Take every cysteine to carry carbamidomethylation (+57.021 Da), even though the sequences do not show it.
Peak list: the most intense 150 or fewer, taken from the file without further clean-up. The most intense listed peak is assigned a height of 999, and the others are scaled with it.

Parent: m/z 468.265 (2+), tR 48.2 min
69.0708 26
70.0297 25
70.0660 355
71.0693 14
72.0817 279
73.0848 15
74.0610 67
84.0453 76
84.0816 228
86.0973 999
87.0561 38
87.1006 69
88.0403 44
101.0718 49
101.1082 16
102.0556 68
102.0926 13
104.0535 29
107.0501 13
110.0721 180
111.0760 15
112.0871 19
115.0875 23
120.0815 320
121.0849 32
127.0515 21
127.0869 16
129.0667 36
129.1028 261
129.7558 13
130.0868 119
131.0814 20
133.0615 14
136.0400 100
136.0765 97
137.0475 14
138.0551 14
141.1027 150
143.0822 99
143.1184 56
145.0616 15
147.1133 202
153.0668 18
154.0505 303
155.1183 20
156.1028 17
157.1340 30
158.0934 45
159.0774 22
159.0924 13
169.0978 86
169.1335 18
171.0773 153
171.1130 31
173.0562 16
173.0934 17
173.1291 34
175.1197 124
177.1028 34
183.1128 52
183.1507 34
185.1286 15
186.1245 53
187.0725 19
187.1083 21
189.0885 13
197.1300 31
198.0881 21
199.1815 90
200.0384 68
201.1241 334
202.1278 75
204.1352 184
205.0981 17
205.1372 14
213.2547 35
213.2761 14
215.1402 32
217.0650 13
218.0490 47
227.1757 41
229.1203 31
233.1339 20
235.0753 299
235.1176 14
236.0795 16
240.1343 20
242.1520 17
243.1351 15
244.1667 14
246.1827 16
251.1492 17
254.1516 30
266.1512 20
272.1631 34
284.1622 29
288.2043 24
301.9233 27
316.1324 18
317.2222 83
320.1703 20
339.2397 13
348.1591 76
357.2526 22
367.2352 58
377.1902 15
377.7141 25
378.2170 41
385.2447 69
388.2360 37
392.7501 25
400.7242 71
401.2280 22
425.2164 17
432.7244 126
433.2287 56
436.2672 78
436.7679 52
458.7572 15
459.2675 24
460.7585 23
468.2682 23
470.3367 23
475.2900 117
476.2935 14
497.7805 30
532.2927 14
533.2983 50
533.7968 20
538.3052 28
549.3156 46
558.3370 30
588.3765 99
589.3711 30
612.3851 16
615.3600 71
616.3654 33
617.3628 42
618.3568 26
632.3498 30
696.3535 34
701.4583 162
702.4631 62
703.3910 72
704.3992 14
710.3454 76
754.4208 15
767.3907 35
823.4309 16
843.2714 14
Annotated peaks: 147.1133 y1 +K, 204.1352 y2 +G, 317.2222 y3 +I, 475.2900 y5 +SA, 588.3765 y6 +L, 701.4583 y7 +L, 235.0753 b2 +SM(ox), 348.1591 b3 +L, 129.1028 y1-H2O, 130.0868 y1-NH3, 186.1245 y2-H2O, 187.1083 y2-NH3, 171.0773 b2-CH4SO, 217.0650 b2-H2O, 284.1622 b3-CH4SO, 436.2672 precursor-CH4SO 2+, 468.2682 precursor 2+, 242.1520 AIG internal, 254.1516 LSA-H2O internal, 272.1631 LSA internal, 385.2447 LLSA internal, 84.0816 Imm-K-NH3, 86.0973 Imm-L/I, 101.1082 Imm-K, 104.0535 Imm-M, 87.1006 Imm-L/I iso1, 205.1372 y2 iso1, 236.0795 b2 iso1, 436.7679 precursor-CH4SO 2+ iso1, 476.2935 y5 iso1, 702.4631 y7 iso1
Rank 1: SM(ox)LLSAIGK
Confidence: almost certain, 99%
Modified residues: oxidation on M2 | Chemical formula: C40H74N10O13S | Calculated monoisotopic mass: 934.5158 Da | Explained intensity: 39% | Cleavages seen: 6 of 8 | Protein: ATP-binding cassette sub-family F member 2 (ABCF2, Q9UG63) | Location: 125-133

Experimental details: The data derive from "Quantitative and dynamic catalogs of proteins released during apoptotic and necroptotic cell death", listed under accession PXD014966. The biological material was derived from Homo sapiens. Conditions of this sample: time: 1 h; method: label-free. The proteins were cleaved with trypsin. The technique used to fragment the peptides was HCD.